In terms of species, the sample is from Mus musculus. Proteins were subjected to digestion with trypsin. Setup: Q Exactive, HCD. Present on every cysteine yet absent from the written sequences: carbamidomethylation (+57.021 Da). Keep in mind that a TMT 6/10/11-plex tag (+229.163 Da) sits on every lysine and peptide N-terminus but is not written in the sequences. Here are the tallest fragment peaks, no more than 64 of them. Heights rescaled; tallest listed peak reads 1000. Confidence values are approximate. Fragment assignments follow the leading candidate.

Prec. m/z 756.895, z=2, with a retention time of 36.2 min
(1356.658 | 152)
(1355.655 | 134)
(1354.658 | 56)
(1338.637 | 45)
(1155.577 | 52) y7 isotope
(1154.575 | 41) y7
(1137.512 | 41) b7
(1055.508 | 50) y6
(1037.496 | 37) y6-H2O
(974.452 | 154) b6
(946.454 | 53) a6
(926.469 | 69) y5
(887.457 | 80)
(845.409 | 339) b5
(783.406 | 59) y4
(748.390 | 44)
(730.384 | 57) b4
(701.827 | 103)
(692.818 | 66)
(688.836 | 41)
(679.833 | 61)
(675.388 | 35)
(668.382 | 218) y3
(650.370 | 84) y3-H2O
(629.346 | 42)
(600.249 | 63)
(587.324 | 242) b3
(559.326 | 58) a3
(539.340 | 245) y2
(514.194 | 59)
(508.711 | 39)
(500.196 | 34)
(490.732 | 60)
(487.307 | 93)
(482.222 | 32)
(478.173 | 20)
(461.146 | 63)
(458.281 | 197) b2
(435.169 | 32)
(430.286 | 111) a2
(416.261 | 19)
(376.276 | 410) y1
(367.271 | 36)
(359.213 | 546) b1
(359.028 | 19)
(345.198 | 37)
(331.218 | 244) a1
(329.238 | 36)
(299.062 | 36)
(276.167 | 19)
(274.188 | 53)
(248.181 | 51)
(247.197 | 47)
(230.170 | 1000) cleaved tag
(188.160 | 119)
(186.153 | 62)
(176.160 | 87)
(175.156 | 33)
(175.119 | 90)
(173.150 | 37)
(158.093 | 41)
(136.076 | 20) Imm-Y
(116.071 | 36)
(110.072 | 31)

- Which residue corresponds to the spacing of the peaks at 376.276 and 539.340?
  The spacing comes out at 163.064. That corresponds to tyrosine (Y), residue mass 163.063.

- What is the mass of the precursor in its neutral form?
  The value is 1511.775 Da, the product of (m/z − 1.00728) and 2.

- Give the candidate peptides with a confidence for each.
  EVEE[Methyl]DEYK, 90%

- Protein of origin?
  Endoplasmin (Hsp90b1, P08113), residues 349 to 356.